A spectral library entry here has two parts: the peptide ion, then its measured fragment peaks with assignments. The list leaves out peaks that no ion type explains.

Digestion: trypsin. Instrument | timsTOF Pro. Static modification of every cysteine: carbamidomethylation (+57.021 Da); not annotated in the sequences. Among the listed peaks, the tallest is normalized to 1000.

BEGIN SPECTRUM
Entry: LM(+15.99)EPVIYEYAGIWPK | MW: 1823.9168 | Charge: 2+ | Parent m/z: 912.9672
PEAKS
261.1234; 81 = b2
326.1700; 47 = b3-CH4SO
372.1525; 55 = b3-H2O
390.1655; 257 = b3
430.2438; 84 = y3
439.2527; 43 = int. EPVI
473.2051; 30 = int. M(+15.99)EPV
487.2194; 27 = b4
558.2928; 35 = a5
586.2889; 119 = b5
600.3464; 119 = y5
602.3146; 28 = int. PVIYE
635.3735; 30 = b6-CH4SO
671.3821; 102 = y6
699.3702; 267 = b6
834.4490; 177 = y7
856.4089; 30 = y14 2+
862.4362; 48 = b7
963.4932; 178 = y8
991.4728; 42 = b8
1126.5549; 261 = y9
1239.6329; 112 = y10
1338.6949; 39 = y11
1435.7573; 628 = y12
1564.8003; 264 = y13
1824.9176; 1000 = p
END SPECTRUM
Est. probability: 99%

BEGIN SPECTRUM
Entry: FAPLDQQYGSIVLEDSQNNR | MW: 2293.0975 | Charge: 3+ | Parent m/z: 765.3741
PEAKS
326.1692; 92 = int. PLD
403.2052; 104 = y3
582.2855; 231 = int. PLDQQ
618.2942; 338 = y5
672.3353; 70 = b6
733.3182; 602 = y6
800.3909; 295 = b7
862.3619; 1000 = y7
957.4322; 97 = y8-H2O
963.4538; 51 = b8
975.4453; 771 = y8
1020.4731; 49 = b9
1074.5145; 410 = y9
1089.4950; 350 = b10-H2O
1107.5087; 56 = b10
1108.5120; 61 = b10 M+1
1202.5801; 290 = b11-H2O
1220.5955; 179 = b11
1319.6522; 92 = b12
END SPECTRUM
Est. probability: 99%

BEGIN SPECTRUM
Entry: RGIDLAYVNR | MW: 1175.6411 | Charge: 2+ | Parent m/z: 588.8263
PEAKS
348.1893; 11 = int. LAY
425.2133; 44 = b4-NH3
442.2389; 94 = b4
538.2952; 27 = b5-NH3
555.3226; 38 = b5
579.8235; 16 = p-H2O 2+
580.3129; 126 = p-NH3 2+
580.8140; 126 = p-NH3 2+ M+1
609.3336; 15 = b6-NH3
622.3266; 33 = y5
626.3599; 96 = b6
735.4116; 98 = y6
789.4213; 128 = b7
850.4391; 20 = y7
860.4917; 21 = a8
888.4911; 20 = b8
1002.5347; 22 = b9
1020.5476; 78 = y9
1176.6445; 1000 = p
END SPECTRUM
Est. probability: 99%